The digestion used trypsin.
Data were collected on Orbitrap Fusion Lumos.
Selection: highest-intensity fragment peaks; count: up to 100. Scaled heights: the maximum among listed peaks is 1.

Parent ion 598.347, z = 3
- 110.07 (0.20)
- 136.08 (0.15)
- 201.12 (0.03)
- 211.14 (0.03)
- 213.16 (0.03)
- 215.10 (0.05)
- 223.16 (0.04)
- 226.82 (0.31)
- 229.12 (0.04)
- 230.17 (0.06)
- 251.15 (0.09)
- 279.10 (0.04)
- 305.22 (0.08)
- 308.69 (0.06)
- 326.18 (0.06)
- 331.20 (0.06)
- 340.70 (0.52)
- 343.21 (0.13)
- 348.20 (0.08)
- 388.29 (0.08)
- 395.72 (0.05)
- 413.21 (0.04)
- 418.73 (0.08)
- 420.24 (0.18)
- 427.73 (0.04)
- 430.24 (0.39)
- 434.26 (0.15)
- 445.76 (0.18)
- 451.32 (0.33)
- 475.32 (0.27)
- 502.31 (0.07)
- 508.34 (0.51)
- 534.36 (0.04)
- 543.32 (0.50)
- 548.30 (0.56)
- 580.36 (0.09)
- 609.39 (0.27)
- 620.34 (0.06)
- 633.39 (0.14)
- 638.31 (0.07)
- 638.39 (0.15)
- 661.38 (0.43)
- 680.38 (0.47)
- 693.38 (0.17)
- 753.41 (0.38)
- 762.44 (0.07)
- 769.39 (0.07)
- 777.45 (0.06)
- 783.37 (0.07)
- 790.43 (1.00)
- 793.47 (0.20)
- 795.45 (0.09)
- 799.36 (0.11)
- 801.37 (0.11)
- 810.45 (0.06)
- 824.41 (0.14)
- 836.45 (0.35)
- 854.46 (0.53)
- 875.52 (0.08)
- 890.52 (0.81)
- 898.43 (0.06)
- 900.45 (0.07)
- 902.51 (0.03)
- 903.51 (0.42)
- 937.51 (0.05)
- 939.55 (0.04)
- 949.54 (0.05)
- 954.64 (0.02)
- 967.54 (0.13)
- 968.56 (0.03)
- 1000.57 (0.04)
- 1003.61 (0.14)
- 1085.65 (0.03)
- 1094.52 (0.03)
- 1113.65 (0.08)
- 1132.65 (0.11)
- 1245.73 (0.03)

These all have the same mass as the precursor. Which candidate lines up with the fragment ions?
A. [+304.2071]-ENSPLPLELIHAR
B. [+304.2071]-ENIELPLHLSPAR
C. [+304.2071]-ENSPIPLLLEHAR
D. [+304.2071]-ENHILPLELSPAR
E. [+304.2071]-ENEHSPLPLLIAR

Answer: B

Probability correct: 0.99
Peak annotations: 343.21 [y3+]; 430.24 [y4+]; 543.32 [y5+]; 680.38 [y6+]; 340.70 [y6++]; 793.47 [y7+]; 890.52 [y8+]; 445.76 [y8++]; 1003.61 [y9+]; 502.31 [y9++]; 1132.65 [y10+]; 1245.73 [y11+]; 434.26 [b1+]; 548.30 [b2+]; 661.38 [b3+]; 790.43 [b4+]; 903.51 [b5+]; 1000.57 [b6+]; 1113.65 [b7+]; 326.18 [y3-NH3+]; 413.21 [y4-NH3+]; 633.39 [a3+]; 875.52 [a5+]; 1085.65 [a7+]; 201.12 [int LS]; 211.14 [int LP]; 223.16 [int LH-CO]; 251.15 [int LH]; 348.20 [int PLH]; 110.07 [imm(H)]; 305.22 [intact tag]